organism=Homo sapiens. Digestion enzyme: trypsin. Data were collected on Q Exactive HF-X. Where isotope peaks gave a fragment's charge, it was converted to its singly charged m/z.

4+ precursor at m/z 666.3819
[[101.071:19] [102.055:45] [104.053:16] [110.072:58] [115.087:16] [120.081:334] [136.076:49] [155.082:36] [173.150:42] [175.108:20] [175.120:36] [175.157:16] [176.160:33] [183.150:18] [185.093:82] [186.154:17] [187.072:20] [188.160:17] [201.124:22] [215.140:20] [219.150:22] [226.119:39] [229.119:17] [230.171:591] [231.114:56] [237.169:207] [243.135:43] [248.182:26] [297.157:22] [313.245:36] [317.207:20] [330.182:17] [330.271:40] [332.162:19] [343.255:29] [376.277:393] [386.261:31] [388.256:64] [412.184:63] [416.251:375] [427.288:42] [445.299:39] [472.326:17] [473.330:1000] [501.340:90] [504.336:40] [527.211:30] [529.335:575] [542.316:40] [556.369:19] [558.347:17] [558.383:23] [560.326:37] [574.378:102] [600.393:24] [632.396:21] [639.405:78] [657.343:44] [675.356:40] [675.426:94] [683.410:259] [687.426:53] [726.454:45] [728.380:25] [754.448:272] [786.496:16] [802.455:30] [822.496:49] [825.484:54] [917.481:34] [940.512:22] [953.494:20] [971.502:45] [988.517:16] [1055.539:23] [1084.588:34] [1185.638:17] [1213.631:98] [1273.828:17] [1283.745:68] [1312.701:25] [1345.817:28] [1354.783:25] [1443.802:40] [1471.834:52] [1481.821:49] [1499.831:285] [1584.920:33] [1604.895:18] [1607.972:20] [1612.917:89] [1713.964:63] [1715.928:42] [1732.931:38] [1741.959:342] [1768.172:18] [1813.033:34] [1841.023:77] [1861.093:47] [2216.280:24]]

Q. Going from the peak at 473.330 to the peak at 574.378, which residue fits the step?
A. The match is threonine (T): gap 101.048, residue mass 101.048.

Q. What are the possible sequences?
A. [TMT6plex]-WIPGAADDSK[TMT6plex]LEVFTTPK[TMT6plex], probability 99%

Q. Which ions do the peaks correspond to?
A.
376.277: y1
473.330: y2
237.169: y2++
574.378: y3
675.426: y4
822.496: y5
1607.972: y10
416.251: b1
529.335: b2
683.410: b4
754.448: b5
825.484: b6
940.512: b7
1055.539: b8
1499.831: b10
1612.917: b11
1741.959: b12
1841.023: b13
556.369: y3-H2O
1481.821: b10-H2O
388.256: a1
501.340: a2
726.454: a5
1471.834: a10
1584.920: a11
1713.964: a12
1813.033: a13
155.082: PG internal
187.072: AD internal
201.124: EV-CO internal
215.140: LE-CO internal
226.119: PGA internal
229.119: EV internal
243.135: LE internal
297.157: PGAA internal
412.184: PGAAD internal
427.288: SK[TMT6plex]-H2O internal
445.299: SK[TMT6plex] internal
527.211: PGAADD internal
542.316: DSK[TMT6plex]-H2O internal
558.383: SK[TMT6plex]L internal
560.326: DSK[TMT6plex] internal
600.393: K[TMT6plex]LE internal
675.356: DDSK[TMT6plex] internal
687.426: SK[TMT6plex]LE internal
102.055: imm. E
120.081: imm. F
230.171: cleaved tag